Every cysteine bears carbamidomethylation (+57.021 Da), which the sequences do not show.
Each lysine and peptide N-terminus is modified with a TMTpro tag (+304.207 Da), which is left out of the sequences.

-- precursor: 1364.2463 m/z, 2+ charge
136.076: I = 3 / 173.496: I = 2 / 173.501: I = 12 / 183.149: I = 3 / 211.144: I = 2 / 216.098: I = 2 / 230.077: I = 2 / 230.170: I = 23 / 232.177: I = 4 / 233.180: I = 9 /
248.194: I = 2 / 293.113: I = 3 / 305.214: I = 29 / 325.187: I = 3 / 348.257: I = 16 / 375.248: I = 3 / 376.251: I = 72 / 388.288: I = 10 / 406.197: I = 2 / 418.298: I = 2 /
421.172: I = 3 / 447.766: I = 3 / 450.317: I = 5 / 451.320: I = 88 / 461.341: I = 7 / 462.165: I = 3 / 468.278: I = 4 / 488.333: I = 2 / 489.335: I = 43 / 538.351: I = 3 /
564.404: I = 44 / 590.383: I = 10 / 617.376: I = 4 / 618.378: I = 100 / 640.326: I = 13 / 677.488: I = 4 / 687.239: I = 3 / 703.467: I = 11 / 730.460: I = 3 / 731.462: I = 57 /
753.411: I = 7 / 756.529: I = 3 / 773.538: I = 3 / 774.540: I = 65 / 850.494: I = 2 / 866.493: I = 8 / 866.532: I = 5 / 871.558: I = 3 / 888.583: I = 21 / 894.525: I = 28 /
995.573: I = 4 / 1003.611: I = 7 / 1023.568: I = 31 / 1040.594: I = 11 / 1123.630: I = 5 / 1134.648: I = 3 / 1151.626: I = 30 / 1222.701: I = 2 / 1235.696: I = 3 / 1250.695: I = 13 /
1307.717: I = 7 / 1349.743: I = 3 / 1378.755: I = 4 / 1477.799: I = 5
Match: AIEIYEQVGANTMDNPLLK
Assignment confidence: 99%
Modified residues: only the fixed ones
Bonds covered: 18 of 18
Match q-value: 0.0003
Species: Rattus norvegicus
Order taken from the database: none
Ion assignments: 136.076 (Y immonium), 183.149 (int PL-CO), 211.144 (int PL), 216.098 (int NT), 230.077 (int DN), 293.113 (int YE), 305.214 (cleaved tag), 325.187 (int NPL), 348.257 (a(1)), 376.251 (b(1)), 406.197 (int EIY), 421.172 (int YEQ), 451.320 (y(1)), 461.341 (a(2)), 462.165 (int NTMD), 489.335 (b(2)), 564.404 (y(2)), 590.383 (a(3)), 618.378 (b(3)), 677.488 (y(3)), 703.467 (a(4)), 731.462 (b(4)), 756.529 (y(4)-H2O), 774.540 (y(4)), 866.532 (a(5)), 871.558 (y(5)-NH3), 888.583 (y(5)), 894.525 (b(5)), 995.573 (a(6)), 1003.611 (y(6)), 1023.568 (b(6)), 1123.630 (a(7)), 1134.648 (y(7)), 1151.626 (b(7)), 1222.701 (a(8)), 1235.696 (y(8)), 1250.695 (b(8)), 1307.717 (b(9)), 1349.743 (y(9)), 1378.755 (b(10)), 1477.799 (y(11))

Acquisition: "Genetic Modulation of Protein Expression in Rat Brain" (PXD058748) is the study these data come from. This sample is of Rattus norvegicus origin. Protease used: trypsin. Measured on Orbitrap Fusion (HCD).